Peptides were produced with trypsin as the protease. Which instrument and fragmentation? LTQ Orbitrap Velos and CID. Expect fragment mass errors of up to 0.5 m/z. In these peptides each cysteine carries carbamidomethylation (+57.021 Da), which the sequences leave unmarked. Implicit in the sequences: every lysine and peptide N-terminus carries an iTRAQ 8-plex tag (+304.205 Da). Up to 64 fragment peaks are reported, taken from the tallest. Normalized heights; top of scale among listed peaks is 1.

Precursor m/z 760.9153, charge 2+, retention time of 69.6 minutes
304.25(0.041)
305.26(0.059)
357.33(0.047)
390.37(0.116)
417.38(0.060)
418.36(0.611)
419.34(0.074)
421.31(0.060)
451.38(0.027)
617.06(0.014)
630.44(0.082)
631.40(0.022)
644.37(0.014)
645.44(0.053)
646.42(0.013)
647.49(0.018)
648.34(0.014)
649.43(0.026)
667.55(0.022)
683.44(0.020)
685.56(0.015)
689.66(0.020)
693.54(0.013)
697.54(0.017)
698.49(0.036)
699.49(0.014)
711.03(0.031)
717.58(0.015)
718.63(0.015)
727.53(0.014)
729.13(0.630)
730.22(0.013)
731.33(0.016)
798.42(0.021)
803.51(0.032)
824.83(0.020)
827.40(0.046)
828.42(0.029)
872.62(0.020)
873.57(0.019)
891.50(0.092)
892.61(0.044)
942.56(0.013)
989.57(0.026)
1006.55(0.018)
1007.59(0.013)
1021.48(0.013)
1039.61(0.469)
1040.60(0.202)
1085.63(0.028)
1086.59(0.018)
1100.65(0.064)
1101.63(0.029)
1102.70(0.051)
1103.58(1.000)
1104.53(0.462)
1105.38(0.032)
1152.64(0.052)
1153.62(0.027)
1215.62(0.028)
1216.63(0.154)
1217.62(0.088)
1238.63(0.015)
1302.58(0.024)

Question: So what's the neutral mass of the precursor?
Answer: 1519.816 Da. Working: subtract the proton mass 1.00728 from the m/z, then multiply by 2.

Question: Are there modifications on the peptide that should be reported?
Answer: Yes, the following: oxidation on M8.

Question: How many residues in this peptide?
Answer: Number of residues: 10.

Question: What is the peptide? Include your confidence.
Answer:
  IPDEIIDM(ox)VR | high

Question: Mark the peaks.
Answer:
ion	m/z
a1	390.37
b1	418.36
b1 isotope	419.34
y3	421.31
b3	630.44
y5	649.43
y7	891.50
y7 isotope	892.61
y8-NH3	989.57
y9-H2O	1085.63
b7	1100.65
b7 isotope	1101.63
y9	1103.58
y9 isotope	1104.53

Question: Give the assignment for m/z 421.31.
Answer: That's y3 at m/z 421.31, in other words the last 3 residues (MVR), charge 1+.

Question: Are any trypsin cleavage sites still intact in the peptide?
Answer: Zero.